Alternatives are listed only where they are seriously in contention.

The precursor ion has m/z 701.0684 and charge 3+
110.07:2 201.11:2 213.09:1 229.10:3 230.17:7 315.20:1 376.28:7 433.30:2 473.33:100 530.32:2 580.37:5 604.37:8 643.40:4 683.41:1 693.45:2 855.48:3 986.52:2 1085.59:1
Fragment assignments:
110.07: immonium H
230.17: whole tag
376.28: y1
433.30: y2
530.32: b3
580.37: y3
643.40: b4
693.45: y4
855.48: b6
986.52: b7
1085.59: b8
Suggested sequence: [TMT6plex]-TQALPDMVVSHLFGK[TMT6plex] (confidence 99%)
Elemental formula: C90[13C]8H159N21[15N]2O25S
Bonds covered: 9 of 14
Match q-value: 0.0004
Neutral mass: 2100.183 Da

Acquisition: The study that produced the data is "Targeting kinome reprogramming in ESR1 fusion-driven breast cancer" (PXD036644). Organisms in this study: Homo sapiens and Mus musculus. The sample: material: patient-derived xenograft tumor; clinical group: ER-positive breast cancer; fraction: 05. For digestion, trypsin was used. Peptides were fragmented with HCD and the spectra were recorded on LTQ Orbitrap.